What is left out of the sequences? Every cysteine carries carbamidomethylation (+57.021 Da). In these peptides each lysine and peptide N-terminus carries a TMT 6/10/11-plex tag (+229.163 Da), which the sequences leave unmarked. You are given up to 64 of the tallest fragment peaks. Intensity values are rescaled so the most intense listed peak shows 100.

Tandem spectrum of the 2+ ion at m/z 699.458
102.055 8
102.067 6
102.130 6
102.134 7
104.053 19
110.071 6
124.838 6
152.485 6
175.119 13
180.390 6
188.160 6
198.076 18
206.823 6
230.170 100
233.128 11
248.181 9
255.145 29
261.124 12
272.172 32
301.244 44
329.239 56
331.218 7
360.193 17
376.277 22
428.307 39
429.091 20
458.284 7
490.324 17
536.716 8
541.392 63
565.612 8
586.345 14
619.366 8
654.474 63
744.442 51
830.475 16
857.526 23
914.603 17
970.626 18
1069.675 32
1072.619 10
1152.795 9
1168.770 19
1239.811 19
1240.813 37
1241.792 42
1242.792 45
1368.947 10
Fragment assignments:
ion	m/z
y1	175.119
tag ion	230.170
PY-CO internal	233.128
y2-NH3	255.145
PY internal	261.124
y2	272.172
a1	301.244
b1	329.239
PYV internal	360.193
b2	428.307
b3	541.392
b4	654.474
y6	744.442
y7	857.526
y9	1069.675
Top candidate: VVLIPYVLPR 99%
Mods: only the fixed ones
Bond coverage: 6 of 9
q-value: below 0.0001
Source protein: Acetoacetyl-CoA synthetase (Aacs, Q9JMI1)
Position in protein: 236-245
Species: Rattus norvegicus

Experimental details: The sample was taken from Rattus norvegicus. Experimental condition: strain: INS-1E; material: cell lysate; medium: Krebs-Ringer bicarbonate HEPES buffer; multiplexed conditions: high glucose 16.7 mM and low glucose 2.5 mM at 5, 30 and 60 min. The peptides result from digestion with trypsin. Instrument = LTQ Orbitrap Elite.